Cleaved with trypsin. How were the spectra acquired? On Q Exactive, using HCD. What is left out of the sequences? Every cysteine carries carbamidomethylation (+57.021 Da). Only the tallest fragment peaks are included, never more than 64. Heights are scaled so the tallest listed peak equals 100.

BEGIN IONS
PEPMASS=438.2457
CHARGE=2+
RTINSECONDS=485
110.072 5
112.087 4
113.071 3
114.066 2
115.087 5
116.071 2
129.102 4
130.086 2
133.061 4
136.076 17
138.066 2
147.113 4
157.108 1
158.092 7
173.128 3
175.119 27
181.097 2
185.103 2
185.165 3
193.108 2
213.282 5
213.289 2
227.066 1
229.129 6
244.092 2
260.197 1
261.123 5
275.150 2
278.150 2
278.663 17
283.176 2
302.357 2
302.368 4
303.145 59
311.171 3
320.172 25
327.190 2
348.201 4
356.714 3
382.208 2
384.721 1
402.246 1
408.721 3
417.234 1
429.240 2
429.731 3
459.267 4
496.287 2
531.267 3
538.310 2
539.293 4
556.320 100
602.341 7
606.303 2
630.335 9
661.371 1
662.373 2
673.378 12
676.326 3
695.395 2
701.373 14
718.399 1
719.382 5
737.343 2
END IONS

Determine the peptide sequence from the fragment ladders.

Precursor (2+) at m/z 438.2457: neutral mass 874.477 Da.

y series | from C-terminus | start H2O + H+ (19.018):
y1 175.119: +156.101 = R
y ion 402.246: +227.127 = perhaps A + R, or L/I + N, or Q + V (order unknown)
y ion 459.267: +57.021 = G
y ion 556.320: +97.053 = P
Final y -> MH+: 319.16 = perhaps R + Y (order unknown)

In the b series, reading runs from the N-terminus and begins at a proton (1.007):
b2 320.172: +319.165 = perhaps R + Y (order unknown)
b ion 531.267: +211.095 = perhaps N + P (order unknown)
b ion 630.335: +99.068 = V
b ion 701.373: +71.038 = A
End of the b ladder to MH+ - H2O: 156.10 = R

Across the two ladders, b 531.267 to the complement of y 402.246: 57.02 = G

So far the sequence reads <319.165>PGGVAR, with masses in place of the unread parts.

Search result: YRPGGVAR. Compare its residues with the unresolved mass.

319.165 = YR (calculated 319.164)
Calculated mass 874.477 Da; observed 874.477 Da.

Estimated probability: 0.99
What each peak is: y6+ = 556.320; b2-NH3+ = 303.145; y1+ = 175.119; b2+ = 320.172; imm(Y) = 136.076; y6++ = 278.663; b7+ = 701.373; a7+ = 673.378; b6+ = 630.335; y1-NH3+ = 158.092; a6+ = 602.341; y2-NH3+ = 229.129; y5+ = 459.267; y7-NH3++ = 348.201; imm(R-NH3) = 112.087; y6-NH3+ = 539.293; y7++ = 356.714; internal-PGGV = 311.171; parent-NH3++ = 429.731; b5+ = 531.267; y7-NH3+ = 695.395; parent-H2O++ = 429.240; internal-PGGVA = 382.208; y1-H2O+ = 157.108; y4+ = 402.246